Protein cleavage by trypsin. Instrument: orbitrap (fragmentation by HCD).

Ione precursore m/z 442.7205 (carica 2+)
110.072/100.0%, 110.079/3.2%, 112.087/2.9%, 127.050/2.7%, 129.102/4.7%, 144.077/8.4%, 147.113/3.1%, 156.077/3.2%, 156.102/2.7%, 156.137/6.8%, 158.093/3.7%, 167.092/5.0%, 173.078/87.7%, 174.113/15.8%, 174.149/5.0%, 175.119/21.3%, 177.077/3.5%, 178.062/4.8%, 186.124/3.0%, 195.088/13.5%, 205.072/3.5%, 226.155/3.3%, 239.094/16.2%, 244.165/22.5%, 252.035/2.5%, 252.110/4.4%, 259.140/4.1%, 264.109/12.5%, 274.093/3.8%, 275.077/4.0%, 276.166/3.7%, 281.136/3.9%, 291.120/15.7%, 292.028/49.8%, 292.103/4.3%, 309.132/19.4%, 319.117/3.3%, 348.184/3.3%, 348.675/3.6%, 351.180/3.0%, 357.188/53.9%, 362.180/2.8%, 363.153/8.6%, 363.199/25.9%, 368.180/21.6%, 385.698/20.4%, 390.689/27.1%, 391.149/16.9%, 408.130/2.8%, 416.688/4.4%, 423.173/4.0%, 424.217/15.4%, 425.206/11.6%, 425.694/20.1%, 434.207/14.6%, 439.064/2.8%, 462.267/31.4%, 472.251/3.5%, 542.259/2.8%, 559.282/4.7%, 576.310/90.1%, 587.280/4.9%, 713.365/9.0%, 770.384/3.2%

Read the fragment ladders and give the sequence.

At charge 2+, a precursor m/z of 442.7205 gives a neutral mass of 883.426 Da.

y fragments, read from the C-terminus, starting with one water and one proton (19.018):
y1 175.119: +156.101 = R
y2 276.166: +101.047 = T
y3 363.199: +87.033 = S
y4 462.267: +99.068 = V
y5 576.310: +114.043 = N
y6 713.365: +137.055 = H
y7 770.384: +57.019 = G
What remains between the final y ion and the whole peptide (MH+)? 114.05 = N

b ladder (N-terminus first), start = proton (1.007):
b 309.132: +308.125 = a gap of unknown composition
b 423.173: +114.041 = N

It matches NGHNVSTR, which is 883.426 Da by calculation.

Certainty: 0.99
Matched peaks:
| m/z | ion |
|---|---|
| 175.119 | y1 +R |
| 276.166 | y2 +T |
| 363.199 | y3 +S |
| 462.267 | y4 +V |
| 576.310 | y5 +N |
| 713.365 | y6 +H |
| 357.188 | y6++ |
| 770.384 | y7 +G |
| 385.698 | y7++ |
| 309.132 | b3 +NGH |
| 423.173 | b4 +N |
| 158.093 | y1-NH3 |
| 259.140 | y2-NH3 |
| 559.282 | y5-NH3 |
| 348.184 | y6-H2O++ |
| 348.675 | y6-NH3++ |
| 291.120 | b3-H2O |
| 292.103 | b3-NH3 |
| 144.077 | a2 |
| 281.136 | a3 |
| 434.207 | prec-NH3++ |
| 167.092 | internal-GH-CO |
| 195.088 | internal-GH |
| 252.110 | internal-HN |
| 351.180 | internal-HNV |
| 110.072 | immonium H |
| 112.087 | immonium R-NH3 |